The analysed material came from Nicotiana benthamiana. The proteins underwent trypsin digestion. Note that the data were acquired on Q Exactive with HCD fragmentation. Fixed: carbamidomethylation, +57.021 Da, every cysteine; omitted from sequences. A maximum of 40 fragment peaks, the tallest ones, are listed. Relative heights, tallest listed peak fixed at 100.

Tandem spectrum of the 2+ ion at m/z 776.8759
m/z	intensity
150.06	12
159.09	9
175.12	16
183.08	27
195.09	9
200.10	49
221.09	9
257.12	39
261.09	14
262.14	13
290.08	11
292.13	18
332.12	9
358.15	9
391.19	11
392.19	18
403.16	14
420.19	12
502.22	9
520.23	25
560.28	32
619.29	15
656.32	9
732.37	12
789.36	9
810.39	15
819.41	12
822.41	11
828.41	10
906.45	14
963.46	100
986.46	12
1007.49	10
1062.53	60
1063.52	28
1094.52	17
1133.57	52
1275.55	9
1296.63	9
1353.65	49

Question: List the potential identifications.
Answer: AQGYAVGSSLVEEDK
Chance of being right: 0.99
Lower-ranked matches: n/a

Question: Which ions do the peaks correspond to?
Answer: 963.46 (y9) | 1062.53 (y10) | 1133.57 (y11) | 200.10 (b2) | 1353.65 (y13) | 257.12 (b3) | 183.08 (b2-17) | 520.23 (y4) | 392.19 (a4) | 292.13 (int. GYA) | 619.29 (y5) | 403.16 (b4-17) | 906.45 (y8) | 262.14 (y2) | 819.41 (y7) | 420.19 (b4) | 221.09 (int. GY) | 1296.63 (y12)